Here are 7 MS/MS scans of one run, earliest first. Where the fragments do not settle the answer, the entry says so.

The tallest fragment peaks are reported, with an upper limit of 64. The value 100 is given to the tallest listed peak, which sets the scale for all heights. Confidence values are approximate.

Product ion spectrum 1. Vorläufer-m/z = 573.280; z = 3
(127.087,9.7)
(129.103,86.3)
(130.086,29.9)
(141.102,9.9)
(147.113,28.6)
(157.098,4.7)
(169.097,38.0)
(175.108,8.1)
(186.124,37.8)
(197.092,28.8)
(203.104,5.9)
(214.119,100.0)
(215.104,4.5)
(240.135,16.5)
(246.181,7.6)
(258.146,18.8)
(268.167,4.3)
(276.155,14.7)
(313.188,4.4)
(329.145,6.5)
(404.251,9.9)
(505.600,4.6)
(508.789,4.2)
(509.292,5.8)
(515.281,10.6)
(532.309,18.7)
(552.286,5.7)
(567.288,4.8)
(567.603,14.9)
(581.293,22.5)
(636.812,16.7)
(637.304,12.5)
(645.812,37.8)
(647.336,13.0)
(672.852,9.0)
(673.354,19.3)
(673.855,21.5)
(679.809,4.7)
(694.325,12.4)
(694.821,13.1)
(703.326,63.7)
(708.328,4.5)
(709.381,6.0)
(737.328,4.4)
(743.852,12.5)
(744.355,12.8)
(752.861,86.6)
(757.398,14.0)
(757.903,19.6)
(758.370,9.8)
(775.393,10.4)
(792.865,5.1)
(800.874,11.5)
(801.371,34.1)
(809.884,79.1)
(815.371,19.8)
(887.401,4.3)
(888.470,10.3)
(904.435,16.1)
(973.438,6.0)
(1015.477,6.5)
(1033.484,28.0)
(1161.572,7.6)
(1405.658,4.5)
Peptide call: VNVDEKEEQDQKEK
Assignment confidence: confident
Other candidates: none close
Monoisotopic mass: 1716.8166 Da
From protein: Neurobeachin-like protein 1 (NBEAL1, Q6ZS30)
What each peak is: {"y1": 147.113, "y2": 276.155, "y3": 404.251, "y4": 532.309, "y5": 647.336, "y6": 775.393, "y7": 904.435, "y8": 1033.484, "y9": 1161.572, "y9(2+)": 581.293, "y10(2+)": 645.812, "y11": 1405.658, "y11(2+)": 703.326, "y12(2+)": 752.861, "y13(2+)": 809.884, "b2": 214.119, "b3": 313.188, "y1-H2O": 129.103, "y1-NH3": 130.086, "y2-H2O": 258.146, "y4-NH3": 515.281, "y6-NH3": 758.370, "y8-H2O": 1015.477, "y10-H2O(2+)": 636.812, "y10-NH3(2+)": 637.304, "y11-H2O(2+)": 694.325, "y12-H2O(2+)": 743.852, "y13-H2O(2+)": 800.874, "y13-NH3(2+)": 801.371, "b2-NH3": 197.092, "a2": 186.124, "precursor-NH3(3+)": 567.603, "int VD": 215.104, "int NVD": 329.145, "y11-H2O(2+)+i": 694.821, "y12-H2O(2+)+i": 744.355}

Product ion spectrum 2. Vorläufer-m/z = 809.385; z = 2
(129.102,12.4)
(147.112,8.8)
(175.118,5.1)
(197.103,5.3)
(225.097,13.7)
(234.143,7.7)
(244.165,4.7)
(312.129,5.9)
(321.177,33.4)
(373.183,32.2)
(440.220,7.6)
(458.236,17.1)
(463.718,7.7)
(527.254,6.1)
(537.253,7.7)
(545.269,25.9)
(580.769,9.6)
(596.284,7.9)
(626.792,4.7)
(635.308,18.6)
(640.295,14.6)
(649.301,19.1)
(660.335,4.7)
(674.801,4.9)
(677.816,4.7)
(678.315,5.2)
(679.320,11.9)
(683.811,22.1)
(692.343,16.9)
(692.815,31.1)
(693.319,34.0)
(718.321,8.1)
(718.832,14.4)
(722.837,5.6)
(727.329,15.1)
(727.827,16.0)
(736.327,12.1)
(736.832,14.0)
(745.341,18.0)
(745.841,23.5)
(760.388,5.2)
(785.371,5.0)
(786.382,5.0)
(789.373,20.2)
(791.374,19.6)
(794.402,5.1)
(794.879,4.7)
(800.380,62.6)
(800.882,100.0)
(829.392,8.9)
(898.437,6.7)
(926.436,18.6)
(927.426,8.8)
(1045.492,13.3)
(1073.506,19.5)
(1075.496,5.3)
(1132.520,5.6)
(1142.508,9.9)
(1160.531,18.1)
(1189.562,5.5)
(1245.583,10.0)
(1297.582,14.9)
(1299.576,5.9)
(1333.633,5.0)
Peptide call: RTDLSSEHFSHSSK
Assignment confidence: confident
Other candidates: none close
Monoisotopic mass: 1616.7543 Da
From protein: Sperm-associated antigen 5 (SPAG5, Q96R06)
What each peak is: {"y1": 147.112, "y2": 234.143, "y3": 321.177, "y4": 458.236, "y5": 545.269, "y6": 692.343, "y7": 829.392, "y10": 1132.520, "y11": 1245.583, "b3": 373.183, "b6": 660.335, "b7": 789.373, "b8": 926.436, "b8(2+)": 463.718, "b9": 1073.506, "b9(2+)": 537.253, "b10": 1160.531, "b10(2+)": 580.769, "b11": 1297.582, "b11(2+)": 649.301, "b12(2+)": 692.815, "b13(2+)": 736.327, "y1-H2O": 129.102, "y4-H2O": 440.220, "y5-H2O": 527.254, "b10-H2O": 1142.508, "b11-H2O(2+)": 640.295, "b12-H2O(2+)": 683.811, "b13-H2O(2+)": 727.329, "b13-NH3(2+)": 727.827, "a8": 898.437, "precursor-H2O(2+)": 800.380, "precursor-NH3(2+)": 800.882, "int SH-CO": 197.103, "int SH": 225.097, "int SHS": 312.129, "b12(2+)+i": 693.319, "b13(2+)+i": 736.832}

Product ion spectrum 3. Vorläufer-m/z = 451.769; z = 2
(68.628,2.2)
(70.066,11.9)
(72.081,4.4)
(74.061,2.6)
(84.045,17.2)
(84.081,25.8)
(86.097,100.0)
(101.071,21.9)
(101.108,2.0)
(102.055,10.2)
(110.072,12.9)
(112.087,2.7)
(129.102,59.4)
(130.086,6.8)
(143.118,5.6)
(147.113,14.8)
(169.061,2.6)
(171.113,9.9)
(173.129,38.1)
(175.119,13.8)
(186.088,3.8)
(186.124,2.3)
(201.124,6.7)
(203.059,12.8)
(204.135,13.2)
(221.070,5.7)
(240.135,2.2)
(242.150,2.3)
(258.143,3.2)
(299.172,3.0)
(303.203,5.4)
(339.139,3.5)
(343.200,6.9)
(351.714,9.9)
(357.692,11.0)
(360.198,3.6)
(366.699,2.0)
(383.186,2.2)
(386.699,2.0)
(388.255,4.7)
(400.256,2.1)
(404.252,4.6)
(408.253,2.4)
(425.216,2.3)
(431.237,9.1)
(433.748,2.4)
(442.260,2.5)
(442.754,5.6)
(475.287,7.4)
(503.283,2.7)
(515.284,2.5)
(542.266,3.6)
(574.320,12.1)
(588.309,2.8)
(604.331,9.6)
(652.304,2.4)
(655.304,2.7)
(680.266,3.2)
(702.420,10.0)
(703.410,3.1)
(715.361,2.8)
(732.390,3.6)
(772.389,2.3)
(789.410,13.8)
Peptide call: SLKADLQK
Assignment confidence: confident
Other candidates: none close
Monoisotopic mass: 901.5233 Da
From protein: B-cell receptor-associated protein 31 (BCAP31, P51572)
What each peak is: {"y1": 147.113, "y3": 388.255, "y4": 503.283, "y5": 574.320, "y6": 702.420, "y6(2+)": 351.714, "y7(2+)": 408.253, "b2": 201.124, "b4": 400.256, "b5": 515.284, "b5(2+)": 258.143, "y1-H2O": 129.102, "y1-NH3": 130.086, "y6-NH3(2+)": 343.200, "a2": 173.129, "Imm-Q-NH3": 84.045, "Imm-K-NH3": 84.081, "Imm-L/I": 86.097, "Imm-Q": 101.071, "Imm-K": 101.108}
Likely interfering peptide: LGQEATVGK, charge 2, m/z 451.75; its peaks: b2 171.113, y2 204.135, b3 299.172, y3 303.203, y4 404.252, y5 475.287, y6 604.331, y7 732.390, y8 789.410

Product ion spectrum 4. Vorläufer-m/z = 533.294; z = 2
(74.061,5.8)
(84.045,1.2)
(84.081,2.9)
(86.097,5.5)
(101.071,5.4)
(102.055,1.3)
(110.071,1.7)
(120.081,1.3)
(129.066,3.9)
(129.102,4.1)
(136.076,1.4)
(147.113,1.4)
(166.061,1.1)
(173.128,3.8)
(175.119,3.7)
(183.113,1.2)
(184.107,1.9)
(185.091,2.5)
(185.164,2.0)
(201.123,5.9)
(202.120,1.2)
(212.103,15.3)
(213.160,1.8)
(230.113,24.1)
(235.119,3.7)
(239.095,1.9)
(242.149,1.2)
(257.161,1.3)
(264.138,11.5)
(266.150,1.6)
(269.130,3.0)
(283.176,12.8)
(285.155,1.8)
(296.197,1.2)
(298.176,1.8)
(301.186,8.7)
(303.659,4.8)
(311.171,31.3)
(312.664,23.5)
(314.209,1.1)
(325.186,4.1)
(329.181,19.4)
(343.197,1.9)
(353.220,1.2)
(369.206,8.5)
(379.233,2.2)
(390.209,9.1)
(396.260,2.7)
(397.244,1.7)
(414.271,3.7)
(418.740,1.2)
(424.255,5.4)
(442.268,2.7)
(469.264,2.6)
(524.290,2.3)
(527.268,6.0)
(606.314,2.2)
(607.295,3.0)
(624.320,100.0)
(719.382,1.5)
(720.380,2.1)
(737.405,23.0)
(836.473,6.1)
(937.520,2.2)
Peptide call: QTVYVRSGR
Assignment confidence: likely
Other candidates: none close
What each peak is: {"y1": 175.119, "y6": 737.405, "y6(2+)": 369.206, "y7": 836.473, "y7(2+)": 418.740, "y8": 937.520, "y8(2+)": 469.264, "b2": 230.113, "b3": 329.181, "y6-NH3": 720.380, "b2-H2O": 212.103, "b3-H2O": 311.171, "a1": 101.071, "a2": 202.120, "a3": 301.186, "precursor-H2O(2+)": 524.290, "Imm-T": 74.061, "Imm-Q-NH3": 84.045, "Imm-Y": 136.076}

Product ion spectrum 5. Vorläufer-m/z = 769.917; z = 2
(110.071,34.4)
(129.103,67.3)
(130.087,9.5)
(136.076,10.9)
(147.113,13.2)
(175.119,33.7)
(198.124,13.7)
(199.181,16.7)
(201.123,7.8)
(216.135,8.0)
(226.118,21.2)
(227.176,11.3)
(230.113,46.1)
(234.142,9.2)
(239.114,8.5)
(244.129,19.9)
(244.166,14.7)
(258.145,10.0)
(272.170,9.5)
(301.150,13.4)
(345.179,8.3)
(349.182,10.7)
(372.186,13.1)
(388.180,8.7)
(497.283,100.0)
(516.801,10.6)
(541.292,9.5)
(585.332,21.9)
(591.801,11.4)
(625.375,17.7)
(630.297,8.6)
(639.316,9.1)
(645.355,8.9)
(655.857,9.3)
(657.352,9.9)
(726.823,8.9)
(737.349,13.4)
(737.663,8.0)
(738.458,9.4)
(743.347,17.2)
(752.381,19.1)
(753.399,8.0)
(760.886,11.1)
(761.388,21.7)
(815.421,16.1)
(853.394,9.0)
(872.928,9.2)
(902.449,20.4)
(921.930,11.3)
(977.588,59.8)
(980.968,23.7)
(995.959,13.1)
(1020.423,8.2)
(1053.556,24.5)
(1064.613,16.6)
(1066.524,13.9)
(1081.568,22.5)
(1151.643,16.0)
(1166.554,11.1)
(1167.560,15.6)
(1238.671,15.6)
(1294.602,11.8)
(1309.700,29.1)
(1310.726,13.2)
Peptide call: TQASSSPAALKPPAGR
Assignment confidence: confident
Other candidates: none close
Monoisotopic mass: 1537.8213 Da
From protein: Bridge-like lipid transfer protein family member 3A (BLTP3A, Q6BDS2)
What each peak is: {"y1": 175.119, "y5": 497.283, "y6": 625.375, "y7": 738.458, "y10": 977.588, "y11": 1064.613, "y12": 1151.643, "y13": 1238.671, "y14": 1309.700, "b2": 230.113, "b3": 301.150, "b4": 388.180, "b14-H2O(2+)": 645.355, "precursor-NH3(2+)": 761.388, "int PAG": 226.118}

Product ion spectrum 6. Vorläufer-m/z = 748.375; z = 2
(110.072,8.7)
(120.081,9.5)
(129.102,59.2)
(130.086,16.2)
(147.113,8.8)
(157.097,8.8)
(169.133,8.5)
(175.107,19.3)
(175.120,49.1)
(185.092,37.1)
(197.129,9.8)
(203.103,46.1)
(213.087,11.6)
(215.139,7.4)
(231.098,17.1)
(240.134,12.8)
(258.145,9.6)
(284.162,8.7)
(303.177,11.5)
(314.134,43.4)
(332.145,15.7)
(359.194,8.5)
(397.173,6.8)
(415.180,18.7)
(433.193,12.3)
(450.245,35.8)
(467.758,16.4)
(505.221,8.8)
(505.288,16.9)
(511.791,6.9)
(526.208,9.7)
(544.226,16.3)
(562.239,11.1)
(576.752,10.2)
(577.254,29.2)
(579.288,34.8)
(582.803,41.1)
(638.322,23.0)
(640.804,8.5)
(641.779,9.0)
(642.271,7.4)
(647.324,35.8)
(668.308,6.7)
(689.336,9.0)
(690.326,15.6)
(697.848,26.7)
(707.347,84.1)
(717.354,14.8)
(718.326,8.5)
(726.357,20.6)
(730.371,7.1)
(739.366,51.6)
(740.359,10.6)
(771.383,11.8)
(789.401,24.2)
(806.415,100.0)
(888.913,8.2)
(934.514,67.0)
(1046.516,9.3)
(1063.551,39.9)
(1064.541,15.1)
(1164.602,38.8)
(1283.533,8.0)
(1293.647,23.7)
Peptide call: TTETEKVQEFQR
Assignment confidence: confident
Other candidates: none close
Monoisotopic mass: 1494.7314 Da
From protein: RalA-binding protein 1 (RALBP1, Q15311)
What each peak is: {"y1": 175.120, "y2": 303.177, "y3": 450.245, "y4": 579.288, "y5": 707.347, "y6": 806.415, "y7": 934.514, "y7(2+)": 467.758, "y8": 1063.551, "y9": 1164.602, "y9(2+)": 582.803, "y10": 1293.647, "y10(2+)": 647.324, "y11(2+)": 697.848, "b2": 203.103, "b3": 332.145, "b4": 433.193, "b5": 562.239, "b6": 690.326, "b7": 789.401, "y5-H2O": 689.336, "y10-H2O(2+)": 638.322, "b2-H2O": 185.092, "b3-H2O": 314.134, "b4-H2O": 415.180, "b5-H2O": 544.226, "b7-H2O": 771.383, "a2": 175.107, "precursor-H2O(2+)": 739.366, "int TE-H2O": 213.087, "int TE": 231.098, "int EK-H2O": 240.134, "int EK": 258.145, "int TEK": 359.194, "Imm-F": 120.081}

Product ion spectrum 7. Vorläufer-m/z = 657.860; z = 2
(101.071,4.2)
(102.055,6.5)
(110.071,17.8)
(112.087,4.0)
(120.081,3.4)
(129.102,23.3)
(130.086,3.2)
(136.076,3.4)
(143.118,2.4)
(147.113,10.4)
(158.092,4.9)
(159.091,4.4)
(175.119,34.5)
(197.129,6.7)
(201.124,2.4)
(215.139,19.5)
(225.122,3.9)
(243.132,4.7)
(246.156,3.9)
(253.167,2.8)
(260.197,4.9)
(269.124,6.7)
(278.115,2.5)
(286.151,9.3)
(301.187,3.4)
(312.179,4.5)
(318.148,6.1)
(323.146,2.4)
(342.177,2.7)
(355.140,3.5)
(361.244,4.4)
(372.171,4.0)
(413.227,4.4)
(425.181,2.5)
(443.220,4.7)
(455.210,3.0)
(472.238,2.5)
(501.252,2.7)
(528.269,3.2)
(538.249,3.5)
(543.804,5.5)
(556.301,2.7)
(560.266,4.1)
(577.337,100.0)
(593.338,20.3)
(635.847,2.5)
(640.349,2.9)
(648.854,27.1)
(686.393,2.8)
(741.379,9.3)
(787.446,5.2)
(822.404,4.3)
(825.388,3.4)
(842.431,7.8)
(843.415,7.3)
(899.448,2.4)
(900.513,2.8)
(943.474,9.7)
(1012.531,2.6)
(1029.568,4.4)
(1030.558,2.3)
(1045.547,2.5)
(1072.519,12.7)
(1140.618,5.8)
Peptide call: ERELTAQIAAGR
Assignment confidence: confident
Other candidates: none close
Monoisotopic mass: 1313.7052 Da
From protein: ATP-binding cassette sub-family F member 3 (ABCF3, Q9NUQ8)
What each peak is: {"y1": 175.119, "y7": 686.393, "y8": 787.446, "y9": 900.513, "y10": 1029.568, "y11(2+)": 593.338, "b2": 286.151, "b4": 528.269, "b9": 1012.531, "b11": 1140.618, "y1-NH3": 158.092, "b2-NH3": 269.124, "b6-NH3(2+)": 342.177, "a1": 102.055, "precursor-H2O(2+)": 648.854, "Imm-Q": 101.071, "Imm-R-NH3": 112.087}

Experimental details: The study's record names Homo sapiens and Mus musculus. The protease here was trypsin. Which instrument? Q Exactive.